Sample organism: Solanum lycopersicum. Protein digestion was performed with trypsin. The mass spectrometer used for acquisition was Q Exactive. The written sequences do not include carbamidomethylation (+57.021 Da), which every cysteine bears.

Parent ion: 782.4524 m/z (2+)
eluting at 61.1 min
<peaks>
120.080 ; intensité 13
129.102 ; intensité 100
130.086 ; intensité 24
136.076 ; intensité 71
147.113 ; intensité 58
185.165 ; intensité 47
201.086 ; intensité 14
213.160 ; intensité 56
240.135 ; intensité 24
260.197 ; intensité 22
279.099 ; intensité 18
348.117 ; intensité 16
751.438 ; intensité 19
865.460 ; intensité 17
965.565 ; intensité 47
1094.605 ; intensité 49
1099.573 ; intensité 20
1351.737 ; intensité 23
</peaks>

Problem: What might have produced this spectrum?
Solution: IVEKETISQYIIK
Conf.: 0.99

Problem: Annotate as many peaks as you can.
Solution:
129.102 → y1-H2O
130.086 → y1-NH3
136.076 → Y immonium
147.113 → y1
185.165 → a2
213.160 → b2
260.197 → y2
751.438 → y6
965.565 → y8
1094.605 → y9
1351.737 → y11

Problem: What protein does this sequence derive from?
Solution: Systemin (P27058), residues 78 to 90; it is shared, with other genes numbering 1.